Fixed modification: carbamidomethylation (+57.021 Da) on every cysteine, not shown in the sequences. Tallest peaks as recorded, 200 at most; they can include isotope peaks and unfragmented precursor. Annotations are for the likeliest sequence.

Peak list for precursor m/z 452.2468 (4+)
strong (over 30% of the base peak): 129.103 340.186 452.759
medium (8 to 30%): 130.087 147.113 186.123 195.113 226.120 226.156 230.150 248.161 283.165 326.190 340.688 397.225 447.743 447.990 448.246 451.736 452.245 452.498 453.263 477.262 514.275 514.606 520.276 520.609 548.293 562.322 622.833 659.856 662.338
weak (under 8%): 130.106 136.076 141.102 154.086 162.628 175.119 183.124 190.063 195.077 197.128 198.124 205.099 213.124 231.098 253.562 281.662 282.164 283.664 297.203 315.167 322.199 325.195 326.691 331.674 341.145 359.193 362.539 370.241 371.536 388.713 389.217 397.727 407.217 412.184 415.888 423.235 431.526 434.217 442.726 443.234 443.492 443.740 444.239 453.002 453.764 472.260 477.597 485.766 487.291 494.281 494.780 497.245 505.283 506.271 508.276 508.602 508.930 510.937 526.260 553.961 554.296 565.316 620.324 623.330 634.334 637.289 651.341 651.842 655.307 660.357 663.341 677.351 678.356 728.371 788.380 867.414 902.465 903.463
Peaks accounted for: 147.113: y1 +K, 248.161: y2 +T, 562.322: y5 +GKE, 281.662: y5²⁺, 677.351: y6 +D, 902.465: y8 +PQ, 183.124: b1 +(+26.02)-R, 565.316: b4 +RPE, 283.165: b4²⁺, 340.186: b5²⁺ +N, 388.713: b6²⁺ +P, 622.833: b10²⁺, 651.341: b11²⁺ +G, 477.262: b12³⁺ +K, 520.276: b13³⁺ +E, 553.961: b14³⁺ +T, 129.103: y1-H2O, 130.087: y1-NH3, 230.150: y2-H2O, 359.193: y3-H2O, 487.291: y4-H2O, 788.380: y7-NH3, 442.726: y8-H2O²⁺, 322.199: b2-NH3, 548.293: b4-NH3, 662.338: b5-NH3, 331.674: b5-NH3²⁺, 447.743: parent-H2O⁴⁺, 447.990: parent-NH3⁴⁺, 452.245: parent⁴⁺, 186.123: GK internal, 198.124: PQ-CO internal, 226.120: PQ internal, 226.156: PK internal, 231.098: ET internal, 315.167: GKE internal, 341.145: PEN internal, 497.245: RPEN internal, 526.260: PQDGK internal, 655.307: PQDGKE internal, 130.106: y1-H2O isotope, 282.164: y5²⁺ isotope, 283.664: b4²⁺ isotope, 340.688: b5²⁺ isotope, 389.217: b6²⁺ isotope, 448.246: parent-NH3⁴⁺ isotope, 452.498: parent⁴⁺ isotope, 477.597: b12³⁺ isotope, 520.609: b13³⁺ isotope, 554.296: b14³⁺ isotope, 623.330: b10²⁺ isotope, 651.842: b11²⁺ isotope, 663.341: b5-NH3 isotope, 678.356: y6 isotope, 903.463: y8 isotope
Assignment: (+26.02)-RRPENPKPQDGKETK (highly likely)
Modifications: an acetaldehyde adduct on the N-terminus
Calculated monoisotopic mass: 1804.9544 Da
Intensity explained: 66%
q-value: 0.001
From protein: Y-box-binding protein 1 (YBX1, P67809)
Position in protein: 290-304
Taxon: Homo sapiens
Precursor neutral mass: 1804.958 Da

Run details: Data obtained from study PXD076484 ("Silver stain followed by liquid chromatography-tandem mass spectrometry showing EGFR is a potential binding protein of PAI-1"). The specimen is from Homo sapiens. Recorded for this sample: strain: Panc-1; material: pancreatic ductal adenocarcinoma cells; treatment: pull-down with bait Flag-PAI-1; extract: anti-Flag immunoprecipitate. Cleaved with trypsin. The instrument in this experiment was Q Exactive Plus; ions were fragmented by HCD.